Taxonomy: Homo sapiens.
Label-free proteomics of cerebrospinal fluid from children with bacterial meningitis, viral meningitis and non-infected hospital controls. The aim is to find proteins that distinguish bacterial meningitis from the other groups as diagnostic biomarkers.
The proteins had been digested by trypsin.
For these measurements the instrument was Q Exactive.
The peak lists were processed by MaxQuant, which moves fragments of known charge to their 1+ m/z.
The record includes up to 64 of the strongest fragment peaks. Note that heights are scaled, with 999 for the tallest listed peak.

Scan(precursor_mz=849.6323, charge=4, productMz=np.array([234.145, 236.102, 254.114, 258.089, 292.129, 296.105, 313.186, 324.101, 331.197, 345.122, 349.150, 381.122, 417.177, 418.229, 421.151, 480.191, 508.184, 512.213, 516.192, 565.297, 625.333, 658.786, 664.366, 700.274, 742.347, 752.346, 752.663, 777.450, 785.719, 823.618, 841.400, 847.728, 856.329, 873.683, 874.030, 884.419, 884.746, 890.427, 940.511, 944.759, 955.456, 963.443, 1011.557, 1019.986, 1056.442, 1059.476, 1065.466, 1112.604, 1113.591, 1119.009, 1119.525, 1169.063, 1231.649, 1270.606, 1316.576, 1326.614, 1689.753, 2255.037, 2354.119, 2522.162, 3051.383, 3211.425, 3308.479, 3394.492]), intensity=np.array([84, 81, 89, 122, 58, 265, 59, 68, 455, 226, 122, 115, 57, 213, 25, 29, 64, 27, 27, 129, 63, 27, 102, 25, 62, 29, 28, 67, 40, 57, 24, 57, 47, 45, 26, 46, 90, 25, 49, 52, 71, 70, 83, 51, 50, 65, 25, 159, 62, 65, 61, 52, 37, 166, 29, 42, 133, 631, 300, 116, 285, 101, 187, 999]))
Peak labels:
y2 234.145
y3 331.197
y4 418.229
y5 565.297
y6 664.366
y7 777.450
y8 940.511
y9 1011.557
y10 1112.604
y11^2 625.333
y16^2 955.456
y17^2 1019.986
y19 2255.037
y19^3 752.346
y20 2354.119
y21^2 1270.606
y24^3 963.443
y25 3051.383
y26 3211.425
y27 3308.479
b3 345.122
b4 508.184
b7 856.329
b21^3 873.683
y3-H2O 313.186
y11-H2O 1231.649
y19-H2O^2 1119.009
y21-H2O 2522.162
a4 480.191
PC[+57.0215] internal 258.089
YQ internal 292.129
C[+57.0215]Y-CO internal 296.105
C[+57.0215]Y internal 324.101
GYQ internal 349.150
C[+57.0215]YG internal 381.122
PC[+57.0215]Y internal 421.151
YGYQ internal 512.213
Ranked matches:
1) SPC[+57.0215]YGYQWVSEEHEEAH[+57.0215]HTAYLVFSPSK (prob. 25%)
2) SPC[+57.0215]YGYQWVSEEH[+57.0215]EEAHHTAYLVFSPSK (prob. 25%)
3) SPC[+57.0215]YGYQWVSEEHEE[+57.0215]AHHTAYLVFSPSK (prob. 10%)
4) SPC[+57.0215]YGYQWVSEEHE[+57.0215]EAHHTAYLVFSPSK (prob. 10%)
5) none of these (prob. 30%)
Precursor neutral mass: 3394.500 Da